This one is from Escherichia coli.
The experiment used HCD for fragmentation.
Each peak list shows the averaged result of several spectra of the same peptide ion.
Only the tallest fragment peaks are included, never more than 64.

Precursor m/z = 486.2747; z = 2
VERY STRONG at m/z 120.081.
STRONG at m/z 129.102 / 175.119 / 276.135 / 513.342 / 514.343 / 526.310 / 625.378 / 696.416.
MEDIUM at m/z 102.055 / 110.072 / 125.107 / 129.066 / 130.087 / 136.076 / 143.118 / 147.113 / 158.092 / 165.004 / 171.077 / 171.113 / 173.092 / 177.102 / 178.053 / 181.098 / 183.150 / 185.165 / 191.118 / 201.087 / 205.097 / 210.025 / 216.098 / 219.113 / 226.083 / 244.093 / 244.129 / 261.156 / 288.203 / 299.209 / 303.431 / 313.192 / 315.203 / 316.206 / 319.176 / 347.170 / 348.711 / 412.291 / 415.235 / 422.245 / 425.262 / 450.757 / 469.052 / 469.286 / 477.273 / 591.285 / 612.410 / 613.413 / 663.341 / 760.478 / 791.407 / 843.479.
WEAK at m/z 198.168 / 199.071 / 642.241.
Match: AGFAVTHIR, 0.99
Modified residues: none
Intensity explained: 56%
Order taken from the database: none
Peak assignments:
imm H: 110.072
imm F: 120.081
b2: 129.066
internal AV-CO: 143.118
y1-NH3: 158.092
internal AV: 171.113
y1: 175.119
internal GF-CO: 177.102
internal FA-CO: 191.118
internal GF: 205.097
internal FA: 219.113
b3: 276.135
y2: 288.203
y5++: 313.192
a4: 319.176
b4: 347.170
y6++: 348.711
y7++: 422.245
y3: 425.262
y8++: 450.757
precursor-H2O++: 477.273
y4: 526.310
y5: 625.378
y6: 696.416
y7: 843.479